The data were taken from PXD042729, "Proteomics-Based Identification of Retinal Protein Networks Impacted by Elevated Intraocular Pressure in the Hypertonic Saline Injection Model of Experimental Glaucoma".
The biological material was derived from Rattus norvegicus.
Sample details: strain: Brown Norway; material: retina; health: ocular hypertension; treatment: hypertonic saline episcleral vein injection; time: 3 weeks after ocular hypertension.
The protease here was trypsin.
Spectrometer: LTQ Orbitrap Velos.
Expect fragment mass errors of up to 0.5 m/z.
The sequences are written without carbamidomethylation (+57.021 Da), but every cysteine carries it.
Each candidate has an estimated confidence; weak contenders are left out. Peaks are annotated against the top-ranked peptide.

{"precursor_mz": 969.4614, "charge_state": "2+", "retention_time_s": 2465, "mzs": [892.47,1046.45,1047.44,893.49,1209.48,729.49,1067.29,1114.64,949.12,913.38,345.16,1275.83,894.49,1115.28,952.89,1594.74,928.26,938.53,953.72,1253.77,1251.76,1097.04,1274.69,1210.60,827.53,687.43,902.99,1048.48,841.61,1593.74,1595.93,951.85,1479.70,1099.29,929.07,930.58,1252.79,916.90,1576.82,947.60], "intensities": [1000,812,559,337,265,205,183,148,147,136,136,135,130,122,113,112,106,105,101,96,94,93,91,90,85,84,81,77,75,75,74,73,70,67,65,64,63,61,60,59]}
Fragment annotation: 345.16 y3, 687.43 y6, 1046.45 y9, 1209.48 y10, 729.49 b7, 892.47 b8, 1251.76 b11, 1479.70 b13, 1593.74 b14, 902.99 b16++, 1576.82 b14-NH3, 893.49 b8 M+1, 1047.44 y9 M+1, 1210.60 y10 M+1, 1252.79 b11 M+1
What it could be:
1) GVTTKELYPDFDLNPND (confidence 90%)
Molecular formula: C86H128N20O31
Calculated monoisotopic mass: 1936.9054 Da
Mass error: +1.4 ppm
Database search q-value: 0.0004
Measured neutral mass: 1936.908 Da